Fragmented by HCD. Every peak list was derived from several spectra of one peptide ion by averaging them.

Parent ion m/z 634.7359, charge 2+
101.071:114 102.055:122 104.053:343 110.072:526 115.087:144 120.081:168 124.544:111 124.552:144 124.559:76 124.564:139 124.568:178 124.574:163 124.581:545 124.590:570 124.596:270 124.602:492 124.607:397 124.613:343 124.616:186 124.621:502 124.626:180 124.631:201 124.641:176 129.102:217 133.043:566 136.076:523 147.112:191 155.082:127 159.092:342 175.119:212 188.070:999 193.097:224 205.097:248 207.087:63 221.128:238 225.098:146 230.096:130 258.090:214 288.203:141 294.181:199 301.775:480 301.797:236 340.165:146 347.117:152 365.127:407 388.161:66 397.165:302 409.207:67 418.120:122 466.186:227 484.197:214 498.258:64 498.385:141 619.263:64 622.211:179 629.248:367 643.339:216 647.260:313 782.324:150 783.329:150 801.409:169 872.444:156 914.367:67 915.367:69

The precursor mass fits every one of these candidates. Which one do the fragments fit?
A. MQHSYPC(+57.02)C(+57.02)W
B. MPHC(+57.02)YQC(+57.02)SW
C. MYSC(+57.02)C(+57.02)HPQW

A, namely MQHSYPC(+57.02)C(+57.02)W. b and y ions matched in the spectrum: 6 for A, 1 for B and 1 for C.

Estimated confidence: 99%
Fragment annotation: 101.071 (Q immonium) | 104.053 (M immonium) | 110.072 (H immonium) | 133.043 (C(cam) immonium) | 136.076 (Y immonium) | 159.092 (W immonium) | 205.097 (y1) | 347.117 (y2-H2O) | 365.127 (y2) | 388.161 (int(HSY)) | 397.165 (b3) | 418.120 (int(PC(+57.02)C(+57.02))) | 466.186 (b4-H2O) | 484.197 (b4) | 619.263 (a5) | 622.211 (y4) | 629.248 (b5-H2O) | 647.260 (b5)